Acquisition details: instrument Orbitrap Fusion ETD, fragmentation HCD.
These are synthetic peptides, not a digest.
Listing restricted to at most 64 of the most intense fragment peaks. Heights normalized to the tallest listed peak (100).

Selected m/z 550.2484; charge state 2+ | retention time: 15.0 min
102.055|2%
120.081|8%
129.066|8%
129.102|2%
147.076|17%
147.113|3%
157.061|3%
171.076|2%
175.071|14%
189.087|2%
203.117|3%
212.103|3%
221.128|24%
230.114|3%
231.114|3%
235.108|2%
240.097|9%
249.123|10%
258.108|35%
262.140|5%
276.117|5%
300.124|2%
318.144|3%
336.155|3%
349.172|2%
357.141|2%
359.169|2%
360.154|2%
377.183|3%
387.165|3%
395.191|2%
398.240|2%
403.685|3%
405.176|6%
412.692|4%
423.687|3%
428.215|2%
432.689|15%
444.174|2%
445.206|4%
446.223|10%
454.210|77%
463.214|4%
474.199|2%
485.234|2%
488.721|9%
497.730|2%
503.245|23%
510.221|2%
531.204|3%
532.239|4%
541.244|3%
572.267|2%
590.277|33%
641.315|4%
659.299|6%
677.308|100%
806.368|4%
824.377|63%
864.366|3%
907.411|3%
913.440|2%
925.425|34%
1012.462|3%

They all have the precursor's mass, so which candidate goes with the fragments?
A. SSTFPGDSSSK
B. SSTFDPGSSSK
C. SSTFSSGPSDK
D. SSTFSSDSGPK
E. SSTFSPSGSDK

The answer is SSTFSSGPSDK, option C. Compare the matched b and y ions: 9 for A, 9 for B, 15 for C, 12 for D and 13 for E.

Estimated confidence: 0.99
What each peak is:
y1	147.113
y2	262.140
y3	349.172
y4	446.223
y5	503.245
y6	590.277
y7	677.308
y8	824.377
y8^2	412.692
y9	925.425
y9^2	463.214
y10	1012.462
b2	175.071
b3	276.117
b5	510.221
y1-H2O	129.102
y4-H2O	428.215
y5-H2O	485.234
y6-H2O	572.267
y7-H2O	659.299
y8-H2O	806.368
y8-H2O^2	403.685
y9-H2O	907.411
y9-H2O^2	454.210
y10-H2O^2	497.730
b2-H2O	157.061
b3-H2O	258.108
b4-H2O	405.176
a2	147.076
parent-H2O^2	541.244
internal-ST-H2O	171.076
internal-ST	189.087
internal-TF-CO	221.128
internal-TF-H2O	231.114
internal-FS	235.108
internal-TF	249.123
internal-PSD	300.124
internal-STF-H2O	318.144
internal-STF	336.155
internal-GPSD	357.141
imm(F)	120.081